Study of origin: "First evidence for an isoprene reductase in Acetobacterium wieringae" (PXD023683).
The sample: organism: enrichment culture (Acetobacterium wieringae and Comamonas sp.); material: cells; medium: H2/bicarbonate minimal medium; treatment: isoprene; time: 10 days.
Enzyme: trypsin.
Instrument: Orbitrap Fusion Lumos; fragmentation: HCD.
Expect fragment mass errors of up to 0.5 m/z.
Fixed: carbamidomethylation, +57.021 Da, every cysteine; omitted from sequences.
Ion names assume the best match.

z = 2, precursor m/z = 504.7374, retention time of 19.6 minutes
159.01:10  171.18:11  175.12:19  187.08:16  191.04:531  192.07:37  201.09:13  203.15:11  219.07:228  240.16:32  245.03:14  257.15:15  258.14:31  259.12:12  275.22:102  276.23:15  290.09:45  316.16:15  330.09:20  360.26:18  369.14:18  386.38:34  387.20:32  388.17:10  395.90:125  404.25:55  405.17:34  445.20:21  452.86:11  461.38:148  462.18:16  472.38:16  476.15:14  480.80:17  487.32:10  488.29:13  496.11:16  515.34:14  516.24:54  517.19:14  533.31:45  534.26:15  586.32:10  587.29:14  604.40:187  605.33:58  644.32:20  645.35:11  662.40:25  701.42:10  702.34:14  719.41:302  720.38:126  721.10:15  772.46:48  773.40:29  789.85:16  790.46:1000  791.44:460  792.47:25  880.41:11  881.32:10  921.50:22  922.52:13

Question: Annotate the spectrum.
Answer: y2 +KK (275.22); y3 +E (404.25); y4 +E (533.31); y5 +A (604.40); y6 +D (719.41); y7 +A (790.46); y7++ (395.90); y8 +M (921.50); y8++ (461.38); b2 +SM (219.07); b3 +A (290.09); b4 +D (405.17); y3-H2O (386.38); y4-NH3 (516.24); y7-H2O (772.46); a2 (191.04); y4-NH3 iso1 (517.19); y4 iso1 (534.26); y6 iso1 (720.38); y7 iso1 (791.44); y8 iso1 (922.52)

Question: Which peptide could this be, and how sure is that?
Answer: SMADAEEKK (firm)

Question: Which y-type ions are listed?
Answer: y2, y3, y4, y5, y6, y7 and y8.